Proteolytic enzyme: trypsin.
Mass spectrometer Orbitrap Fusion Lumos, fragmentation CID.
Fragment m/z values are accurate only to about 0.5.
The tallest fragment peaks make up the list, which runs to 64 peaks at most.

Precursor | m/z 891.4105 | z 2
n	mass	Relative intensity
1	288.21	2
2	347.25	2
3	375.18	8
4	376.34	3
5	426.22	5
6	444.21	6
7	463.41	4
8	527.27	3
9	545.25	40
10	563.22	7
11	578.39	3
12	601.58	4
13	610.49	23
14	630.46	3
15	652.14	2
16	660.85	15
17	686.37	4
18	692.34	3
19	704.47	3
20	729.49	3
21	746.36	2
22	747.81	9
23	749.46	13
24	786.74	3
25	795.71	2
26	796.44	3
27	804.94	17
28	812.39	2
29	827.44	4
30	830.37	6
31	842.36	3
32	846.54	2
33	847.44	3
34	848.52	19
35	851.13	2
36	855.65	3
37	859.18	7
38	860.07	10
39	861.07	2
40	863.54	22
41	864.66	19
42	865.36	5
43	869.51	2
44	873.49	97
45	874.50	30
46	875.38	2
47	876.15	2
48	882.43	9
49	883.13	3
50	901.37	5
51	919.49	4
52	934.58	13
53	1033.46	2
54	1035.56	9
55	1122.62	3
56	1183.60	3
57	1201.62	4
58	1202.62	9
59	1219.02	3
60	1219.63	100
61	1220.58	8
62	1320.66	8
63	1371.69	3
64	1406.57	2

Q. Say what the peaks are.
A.
b2	288.21
a3	347.25
b3	375.18
y1	376.34
b4-H2O	444.21
y2	463.41
b5-H2O	545.25
b5	563.22
y3	578.39
y10^2	610.49
y11^2	660.85
y4	692.34
y12^2	704.47
y13^2	747.81
y5	749.46
y14^2	804.94
b8-H2O	830.37
y6-NH3	846.54
b8	848.52
y6	863.54
precursor-H2O^2	882.43
b9-H2O	901.37
b9	919.49
y7	934.58
b10	1033.46
y8	1035.56
y9	1122.62
y10-H2O	1201.62
y10-NH3	1202.62
y10	1219.63
y10 13C	1220.58
y11	1320.66
b14	1406.57

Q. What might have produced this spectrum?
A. (ac)-MNSSTPSTANGNDSK(tmt)
Conf.: high

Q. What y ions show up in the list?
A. y1, y2, y3, y4, y5, y6, y7, y8, y9, y10, y11, y12, y13 and y14.